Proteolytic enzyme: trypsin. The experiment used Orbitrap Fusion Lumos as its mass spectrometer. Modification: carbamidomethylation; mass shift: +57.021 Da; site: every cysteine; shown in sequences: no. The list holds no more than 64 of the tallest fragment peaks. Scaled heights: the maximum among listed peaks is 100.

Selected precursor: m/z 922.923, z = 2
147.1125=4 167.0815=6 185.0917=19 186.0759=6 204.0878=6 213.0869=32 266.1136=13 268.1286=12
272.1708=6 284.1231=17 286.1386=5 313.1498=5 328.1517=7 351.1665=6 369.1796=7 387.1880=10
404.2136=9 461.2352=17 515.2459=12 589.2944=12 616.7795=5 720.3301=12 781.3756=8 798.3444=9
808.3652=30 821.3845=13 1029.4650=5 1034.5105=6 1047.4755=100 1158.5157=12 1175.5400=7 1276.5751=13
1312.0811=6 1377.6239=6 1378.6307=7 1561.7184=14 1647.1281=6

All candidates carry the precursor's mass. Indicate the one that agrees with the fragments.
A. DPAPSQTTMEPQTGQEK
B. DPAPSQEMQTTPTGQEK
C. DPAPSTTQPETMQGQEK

C fits best. b and y ions matched: 9 for A, 8 for B and 13 for C.

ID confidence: 99%
Interpreted peaks:
m/z 147.11: y1
m/z 185.09: a2
m/z 213.09: b2
m/z 266.11: b3-H2O
m/z 268.13: internal PST-H2O
m/z 284.12: b3
m/z 286.14: internal PST
m/z 328.15: internal PET
m/z 387.19: y3-NH3
m/z 404.21: y3
m/z 461.24: y4
m/z 515.25: internal PSTTQ
m/z 589.29: y5
m/z 720.33: y6
m/z 808.37: y15-NH3²⁺
m/z 821.38: y7
m/z 1029.47: y9-H2O
m/z 1047.48: y9
m/z 1158.52: y10-NH3
m/z 1175.54: y10
m/z 1276.58: y11
m/z 1377.62: y12
m/z 1378.63: y12 isotope
m/z 1561.72: y14